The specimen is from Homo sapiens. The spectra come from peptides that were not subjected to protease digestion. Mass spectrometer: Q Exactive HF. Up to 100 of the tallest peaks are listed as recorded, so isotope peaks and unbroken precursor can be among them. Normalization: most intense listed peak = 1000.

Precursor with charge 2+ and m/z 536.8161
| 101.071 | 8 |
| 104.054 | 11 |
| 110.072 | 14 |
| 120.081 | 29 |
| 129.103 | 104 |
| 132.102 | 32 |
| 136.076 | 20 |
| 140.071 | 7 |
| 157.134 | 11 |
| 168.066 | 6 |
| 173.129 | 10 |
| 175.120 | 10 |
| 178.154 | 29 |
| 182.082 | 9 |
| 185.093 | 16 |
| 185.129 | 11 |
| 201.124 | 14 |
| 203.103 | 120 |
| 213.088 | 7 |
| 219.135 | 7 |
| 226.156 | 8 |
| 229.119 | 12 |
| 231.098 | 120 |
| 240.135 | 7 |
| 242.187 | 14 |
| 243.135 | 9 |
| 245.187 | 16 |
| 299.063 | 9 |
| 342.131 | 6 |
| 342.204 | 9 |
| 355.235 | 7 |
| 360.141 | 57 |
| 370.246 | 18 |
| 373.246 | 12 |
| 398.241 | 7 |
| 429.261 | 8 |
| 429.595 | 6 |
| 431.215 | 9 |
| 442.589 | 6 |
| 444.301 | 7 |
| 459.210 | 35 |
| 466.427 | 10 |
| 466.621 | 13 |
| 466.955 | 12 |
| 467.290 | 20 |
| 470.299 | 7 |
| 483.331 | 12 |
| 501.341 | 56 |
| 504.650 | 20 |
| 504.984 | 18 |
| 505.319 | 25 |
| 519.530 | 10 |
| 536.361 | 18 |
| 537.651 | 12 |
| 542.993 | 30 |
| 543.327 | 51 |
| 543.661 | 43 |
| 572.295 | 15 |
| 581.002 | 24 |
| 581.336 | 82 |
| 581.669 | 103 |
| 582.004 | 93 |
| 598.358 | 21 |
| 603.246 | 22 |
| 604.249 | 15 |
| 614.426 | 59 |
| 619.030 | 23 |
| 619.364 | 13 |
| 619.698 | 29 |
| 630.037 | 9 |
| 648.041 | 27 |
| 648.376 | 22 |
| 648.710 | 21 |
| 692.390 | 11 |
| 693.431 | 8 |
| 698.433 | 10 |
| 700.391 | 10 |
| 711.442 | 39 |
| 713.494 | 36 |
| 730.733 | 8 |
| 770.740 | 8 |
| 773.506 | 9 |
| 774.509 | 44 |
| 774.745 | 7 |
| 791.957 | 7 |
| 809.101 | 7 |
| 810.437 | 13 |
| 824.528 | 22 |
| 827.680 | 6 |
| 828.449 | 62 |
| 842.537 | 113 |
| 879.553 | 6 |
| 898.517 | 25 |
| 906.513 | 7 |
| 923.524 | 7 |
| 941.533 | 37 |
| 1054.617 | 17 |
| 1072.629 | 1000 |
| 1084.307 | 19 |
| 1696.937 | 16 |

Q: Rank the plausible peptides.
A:
* TEEVIKQLL - 99%

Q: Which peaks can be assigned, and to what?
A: imm. Q at 101.071 | y1 at 132.102 | a2 at 203.103 | b2-18 at 213.088 | b2 at 231.098 | y2 at 245.187 | b3-18 at 342.131 | int(EVI) at 342.204 | y3-18 at 355.235 | b3 at 360.141 | int(IKQ) at 370.246 | y3 at 373.246 | a4 at 431.215 | b4 at 459.210 | int(EVIK) at 470.299 | y4-18 at 483.331 | y4 at 501.341 | b5 at 572.295 | y5 at 614.426 | b6 at 700.391 | y6 at 713.494 | b7-18 at 810.437 | y7-18 at 824.528 | b7 at 828.449 | y7 at 842.537 | b8-18 at 923.524 | b8 at 941.533 | p at 1072.629

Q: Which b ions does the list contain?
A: b2, b3, b4, b5, b6, b7 and b8.

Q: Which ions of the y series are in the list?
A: y1, y2, y3, y4, y5, y6 and y7.

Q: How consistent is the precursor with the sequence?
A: The computed m/z is 536.8161; the error is therefore +0.1 ppm.